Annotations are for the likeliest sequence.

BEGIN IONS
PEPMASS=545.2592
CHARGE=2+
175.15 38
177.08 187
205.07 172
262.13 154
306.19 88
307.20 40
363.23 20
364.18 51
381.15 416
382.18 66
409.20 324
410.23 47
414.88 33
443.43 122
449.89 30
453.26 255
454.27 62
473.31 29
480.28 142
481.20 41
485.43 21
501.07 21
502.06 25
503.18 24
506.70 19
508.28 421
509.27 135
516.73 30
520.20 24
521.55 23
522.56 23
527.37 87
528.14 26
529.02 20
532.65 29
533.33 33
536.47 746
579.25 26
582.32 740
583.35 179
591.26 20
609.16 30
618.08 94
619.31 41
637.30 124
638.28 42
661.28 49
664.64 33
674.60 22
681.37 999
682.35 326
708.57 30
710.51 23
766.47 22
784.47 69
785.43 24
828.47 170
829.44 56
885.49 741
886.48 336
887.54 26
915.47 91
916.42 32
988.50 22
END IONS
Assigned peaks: 175.15 y1 | 177.08 a2 | 205.07 b2 | 262.13 b3 | 306.19 y2 | 409.20 b4 | 410.23 b4 iso1 | 414.88 y6²⁺ | 443.43 y7²⁺ | 453.26 y3 | 454.27 y3 iso1 | 480.28 a5 | 508.28 b5 | 509.27 b5 iso1 | 536.47 parent-H2O²⁺ | 582.32 y4 | 583.35 y4 iso1 | 637.30 b6 | 638.28 b6 iso1 | 681.37 y5 | 682.35 y5 iso1 | 766.47 b7-H2O | 784.47 b7 | 785.43 b7 iso1 | 828.47 y6 | 829.44 y6 iso1 | 885.49 y7 | 886.48 y7 iso1 | 915.47 b8 | 916.42 b8 iso1
Candidate: GFGFVEFMR
P(correct): 99%
Next best: none
Calculated monoisotopic mass: 1088.5113 Da; Share of listed intensity explained: 82%; Cleavages seen: 7 of 8; Species: Chlamydomonas reinhardtii; Precursor neutral mass: 1088.504 Da; Order not fixed by the main ion series: G1-F2

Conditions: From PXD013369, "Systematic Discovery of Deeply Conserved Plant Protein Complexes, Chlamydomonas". The specimen is from Chlamydomonas reinhardtii. Conditions of this sample: run type: fraction series; strain: UTEX 2337 (cell wall-less); material: whole cells; extract: nuclear extract (CelLytic PN kit); method: size exclusion fractionation (BioSep-SEC-s4000), Orbitrap Fusion; fraction: 34. The sample was digested using trypsin. Fragment tolerance: 0.5 m/z.